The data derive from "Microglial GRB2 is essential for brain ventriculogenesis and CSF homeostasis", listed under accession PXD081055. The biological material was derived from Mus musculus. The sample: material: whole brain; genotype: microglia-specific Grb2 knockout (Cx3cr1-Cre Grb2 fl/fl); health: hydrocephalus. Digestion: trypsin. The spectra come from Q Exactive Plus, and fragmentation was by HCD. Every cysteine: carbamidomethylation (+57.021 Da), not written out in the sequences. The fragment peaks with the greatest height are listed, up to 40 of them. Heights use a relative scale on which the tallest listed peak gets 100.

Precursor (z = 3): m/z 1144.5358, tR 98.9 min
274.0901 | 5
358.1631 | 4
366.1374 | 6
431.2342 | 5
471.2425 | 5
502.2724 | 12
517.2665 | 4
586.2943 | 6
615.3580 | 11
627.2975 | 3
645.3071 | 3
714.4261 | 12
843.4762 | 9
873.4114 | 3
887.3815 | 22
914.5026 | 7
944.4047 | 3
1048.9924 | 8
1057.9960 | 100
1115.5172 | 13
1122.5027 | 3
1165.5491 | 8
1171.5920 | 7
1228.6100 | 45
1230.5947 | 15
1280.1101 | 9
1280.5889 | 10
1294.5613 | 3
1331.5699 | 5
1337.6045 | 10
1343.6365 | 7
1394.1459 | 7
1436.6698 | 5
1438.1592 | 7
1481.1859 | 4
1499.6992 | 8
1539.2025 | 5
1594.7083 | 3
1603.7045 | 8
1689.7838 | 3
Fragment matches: 431.2342 (y3 +QQR), 502.2724 (y4 +A), 615.3580 (y5 +L), 714.4261 (y6 +V), 843.4762 (y7 +E), 914.5026 (y8 +A), 1171.5920 (y10 +PC), 586.2943 (y10 2+), 1228.6100 (y11 +G), 1343.6365 (y12 +D), 1689.7838 (y16), 1057.9960 (y20 2+), 1115.5172 (y21 2+ +D), 1280.1101 (y24 2+ +TEV), 1337.6045 (y25 2+ +D), 1394.1459 (y26 2+ +L), 1481.1859 (y28 2+ +SS), 471.2425 (b4), 645.3071 (b6 +SS), 873.4114 (b8 +LD), 1048.9924 (y20-H2O 2+), 1594.7083 (y30-NH3 2+), 627.2975 (b6-H2O), 1122.5027 (b22-NH3 2+), 358.1631 (LED internal)
Best candidate: LLEDSSLDTEVDPGRDSSATDGPCAEVLAQQR
Reliability: 99%
Close rivals: none
Chemical formula: C139H227N41O58S; Precursor error: +1.8 ppm; Backbone bonds with an ion: 16 of 31; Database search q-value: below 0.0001; Species: Mus musculus; Residues the ladder does not order: L1-D4, T9-V11, P13-D16, S17-T20, P23-C24, Q30-R32